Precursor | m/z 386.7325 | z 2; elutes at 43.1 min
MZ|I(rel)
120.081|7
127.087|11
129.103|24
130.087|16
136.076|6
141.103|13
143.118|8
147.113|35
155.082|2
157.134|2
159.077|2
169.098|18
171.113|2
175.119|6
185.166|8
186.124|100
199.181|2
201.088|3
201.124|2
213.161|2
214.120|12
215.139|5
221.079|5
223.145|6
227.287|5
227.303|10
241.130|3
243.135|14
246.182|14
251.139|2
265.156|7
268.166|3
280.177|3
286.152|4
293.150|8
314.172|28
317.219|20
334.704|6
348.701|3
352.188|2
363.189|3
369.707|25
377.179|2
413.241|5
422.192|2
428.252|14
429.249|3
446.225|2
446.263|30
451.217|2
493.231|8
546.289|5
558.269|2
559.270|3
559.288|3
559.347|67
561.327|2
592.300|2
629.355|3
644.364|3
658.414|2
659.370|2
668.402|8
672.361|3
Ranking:
1) NVLEAVK (confidence 99%)
Cleavages seen: 6 of 6; Order not shown by the fragments: none
Matched peaks: 129.103 is y1-H2O | 130.087 is y1-NH3 | 143.118 is internal AV-CO | 147.113 is y1 | 171.113 is internal AV | 185.166 is internal VL-CO | 186.124 is a2 | 201.088 is internal EA | 213.161 is internal VL | 214.120 is b2 | 215.139 is internal LE-CO | 243.135 is internal LE | 246.182 is y2 | 280.177 is y5++ | 314.172 is internal LEA | 317.219 is y3 | 413.241 is internal VLEA | 428.252 is y4-H2O | 446.263 is y4 | 559.347 is y5 | 658.414 is y6

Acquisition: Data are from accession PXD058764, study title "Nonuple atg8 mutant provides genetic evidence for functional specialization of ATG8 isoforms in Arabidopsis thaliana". The origin of the sample is Arabidopsis thaliana. The sample: strain: Col-0; material: seedlings, 7-day-old; extract: streptavidin pull-down of biotinylated proteins, on-bead trypsin digest. Protease: trypsin. Instrument: Orbitrap Exploris 480 (fragmentation by HCD).